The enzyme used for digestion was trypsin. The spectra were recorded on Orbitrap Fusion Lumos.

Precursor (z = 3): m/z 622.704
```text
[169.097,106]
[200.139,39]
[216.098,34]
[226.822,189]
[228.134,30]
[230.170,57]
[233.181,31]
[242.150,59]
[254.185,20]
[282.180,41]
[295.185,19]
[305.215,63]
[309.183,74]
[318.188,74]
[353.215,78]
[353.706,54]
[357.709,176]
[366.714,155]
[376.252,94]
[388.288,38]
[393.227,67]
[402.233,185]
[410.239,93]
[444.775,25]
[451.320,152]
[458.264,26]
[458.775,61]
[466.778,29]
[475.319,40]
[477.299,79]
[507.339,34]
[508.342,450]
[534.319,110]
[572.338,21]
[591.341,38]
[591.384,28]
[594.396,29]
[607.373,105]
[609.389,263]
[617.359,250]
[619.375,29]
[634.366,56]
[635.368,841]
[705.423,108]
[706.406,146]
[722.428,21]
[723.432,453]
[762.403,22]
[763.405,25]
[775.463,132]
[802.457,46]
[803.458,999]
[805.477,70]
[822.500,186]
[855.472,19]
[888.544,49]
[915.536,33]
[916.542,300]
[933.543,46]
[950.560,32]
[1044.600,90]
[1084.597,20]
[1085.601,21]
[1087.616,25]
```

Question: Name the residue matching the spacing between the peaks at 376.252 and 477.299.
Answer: Taking the difference yields 101.047, in agreement with threonine (T), residue mass 101.048.

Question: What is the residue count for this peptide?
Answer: 13 amino acid residues.

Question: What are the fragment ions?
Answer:
y1 +K[TMTpro]	451.320
y2 +G	508.342
y3 +T	609.389
y4 +N	723.432
y5 +V	822.500
y6 +Q	950.560
b1 +[TMTpro]-A	376.252
b2 +T	477.299
b3 +G	534.319
b4 +T	635.368
b6 +PA	803.458
b7 +I	916.542
b8 +Q	1044.600
y3-H2O	591.384
y4-H2O	705.423
y4-NH3	706.406
y4-H2O^2+	353.215
y4-NH3^2+	353.706
y5-NH3	805.477
y6-H2O^2+	466.778
b4-H2O	617.359
a4	607.373
a6	775.463
a7	888.544
int. PA	169.097
int. QV-CO	200.139
int. NT	216.098
int. QV	228.134
int. IQ	242.150
int. PAI	282.180
int. PAIQ	410.239
tag ion	305.215

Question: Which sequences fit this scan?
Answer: [TMTpro]-ATGTPAIQVNTGK[TMTpro]
Match confidence: 99%

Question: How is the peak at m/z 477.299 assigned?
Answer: Identity of m/z 477.299: b2 - the first 2 residues (AT), charge 1+.